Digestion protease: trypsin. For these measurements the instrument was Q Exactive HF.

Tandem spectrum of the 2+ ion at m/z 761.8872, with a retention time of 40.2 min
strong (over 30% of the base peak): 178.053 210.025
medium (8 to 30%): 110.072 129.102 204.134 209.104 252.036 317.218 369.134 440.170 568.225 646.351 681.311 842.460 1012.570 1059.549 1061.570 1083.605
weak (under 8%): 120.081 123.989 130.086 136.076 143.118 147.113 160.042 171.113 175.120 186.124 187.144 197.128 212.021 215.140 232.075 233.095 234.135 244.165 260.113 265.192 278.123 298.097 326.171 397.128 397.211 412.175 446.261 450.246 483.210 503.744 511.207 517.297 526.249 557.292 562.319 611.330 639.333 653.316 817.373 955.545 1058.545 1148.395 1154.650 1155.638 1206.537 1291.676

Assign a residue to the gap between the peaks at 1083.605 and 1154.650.
The two peaks differ by 71.045; this matches alanine (A), residue mass 71.037.

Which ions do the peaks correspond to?
m/z 147.113: y(1) +K
m/z 204.134: y(2) +G
m/z 317.218: y(3) +L
m/z 446.261: y(4) +E
m/z 517.297: y(5) +A
m/z 842.460: y(8) +PVE
m/z 955.545: y(9) +I
m/z 1012.570: y(10) +G
m/z 1083.605: y(11) +A
m/z 1154.650: y(12) +A
m/z 232.075: b(2) +AC(+57.02)
m/z 369.134: b(3) +H
m/z 440.170: b(4) +A
m/z 511.207: b(5) +A
m/z 568.225: b(6) +G
m/z 681.311: b(7) +I
m/z 503.744: b(10)^2 +PVE
m/z 129.102: y(1)-18
m/z 130.086: y(1)-17
m/z 186.124: y(2)-18
m/z 412.175: a(4)
m/z 483.210: a(5)
m/z 653.316: a(7)
m/z 326.171: int. PVE
m/z 397.211: int. PVEA
m/z 526.249: int. PVEAE
m/z 639.333: int. PVEAEL
m/z 110.072: Imm-H

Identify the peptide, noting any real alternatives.
AC(+57.02)HAAGIPVEAELGK (prob. 0.99)